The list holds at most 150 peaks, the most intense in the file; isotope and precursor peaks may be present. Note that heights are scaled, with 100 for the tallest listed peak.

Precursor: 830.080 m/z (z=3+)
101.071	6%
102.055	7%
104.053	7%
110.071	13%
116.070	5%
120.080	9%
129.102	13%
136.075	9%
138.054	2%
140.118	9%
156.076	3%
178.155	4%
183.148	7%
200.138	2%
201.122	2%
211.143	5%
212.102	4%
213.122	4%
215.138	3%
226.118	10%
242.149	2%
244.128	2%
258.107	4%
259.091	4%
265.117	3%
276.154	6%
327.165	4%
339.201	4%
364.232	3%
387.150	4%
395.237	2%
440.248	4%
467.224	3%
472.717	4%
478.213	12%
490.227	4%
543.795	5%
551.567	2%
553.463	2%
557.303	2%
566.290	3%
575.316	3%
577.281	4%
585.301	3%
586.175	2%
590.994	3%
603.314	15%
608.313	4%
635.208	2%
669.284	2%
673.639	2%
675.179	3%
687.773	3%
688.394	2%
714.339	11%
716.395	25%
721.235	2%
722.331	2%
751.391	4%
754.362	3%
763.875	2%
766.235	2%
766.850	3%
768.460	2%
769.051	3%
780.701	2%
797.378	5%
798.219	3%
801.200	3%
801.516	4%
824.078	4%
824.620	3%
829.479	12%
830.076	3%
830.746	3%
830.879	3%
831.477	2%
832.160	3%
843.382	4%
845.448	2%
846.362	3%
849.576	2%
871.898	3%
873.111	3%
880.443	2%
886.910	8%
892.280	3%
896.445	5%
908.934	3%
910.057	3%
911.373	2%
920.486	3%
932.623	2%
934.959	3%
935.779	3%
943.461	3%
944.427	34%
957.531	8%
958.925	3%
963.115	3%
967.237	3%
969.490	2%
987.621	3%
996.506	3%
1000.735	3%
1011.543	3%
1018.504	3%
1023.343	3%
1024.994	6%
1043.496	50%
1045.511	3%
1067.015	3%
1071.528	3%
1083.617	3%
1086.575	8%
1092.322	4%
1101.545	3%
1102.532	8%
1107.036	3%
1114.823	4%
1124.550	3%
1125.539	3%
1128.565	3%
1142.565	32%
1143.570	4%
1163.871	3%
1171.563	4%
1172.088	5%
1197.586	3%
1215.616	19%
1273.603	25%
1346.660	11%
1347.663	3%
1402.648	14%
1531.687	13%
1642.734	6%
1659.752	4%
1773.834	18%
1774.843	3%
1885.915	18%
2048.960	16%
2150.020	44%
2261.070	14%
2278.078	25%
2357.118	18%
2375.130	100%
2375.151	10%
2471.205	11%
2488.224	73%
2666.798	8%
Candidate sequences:
1. LPQTYIIQEEMVVTEHVSDKE, 0.99
Chemical formula: C109H174N26O38S
Protein match: Integral membrane protein 2C (ITM2C, A2VDN0)
Protein positions: 196-216
Taxon: Bos taurus
Measured neutral mass: 2487.218 Da
What each peak is: 101.071 [immonium Q], 102.055 [immonium E], 104.053 [immonium M], 110.071 [immonium H], 136.075 [immonium Y], 183.148 [a2], 201.122 [int VT], 211.143 [b2], 226.118 [int PQ], 242.149 [int IQ], 244.128 [int DK], 258.107 [int QE], 259.091 [int EE], 265.117 [int TY], 276.154 [y2], 327.165 [int PQT], 339.201 [b3], 387.150 [int QEE], 440.248 [b4], 467.224 [int VTEH], 472.717 [y8 2+], 478.213 [y4], 490.227 [int PQTY], 575.316 [a5], 577.281 [y5], 585.301 [b5-H2O], 603.314 [b5], 714.339 [y6], 716.395 [b6], 824.078 [precursor-H2O 3+], 830.076 [precursor 3+], 843.382 [y7], 886.910 [y15 2+], 943.461 [y16 2+], 944.427 [y8], 957.531 [b8], 1024.994 [y17 2+], 1043.496 [y9], 1086.575 [b9], 1107.036 [b19 2+], 1124.550 [y10-H2O], 1125.539 [y10-NH3], 1142.565 [y10], 1143.570 [y10 13C], 1215.616 [b10], 1273.603 [y11], 1346.660 [b11], 1347.663 [b11 13C], 1402.648 [y12], 1531.687 [y13], 1642.734 [y14-NH3], 1659.752 [y14], 1885.915 [y16], 2048.960 [y17], 2150.020 [y18], 2261.070 [y19-NH3], 2278.078 [y19], 2357.118 [y20-H2O], 2375.151 [y20], 2488.224 [precursor]

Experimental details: Sample origin: Bos taurus. The peptides were not produced by a protease digestion step.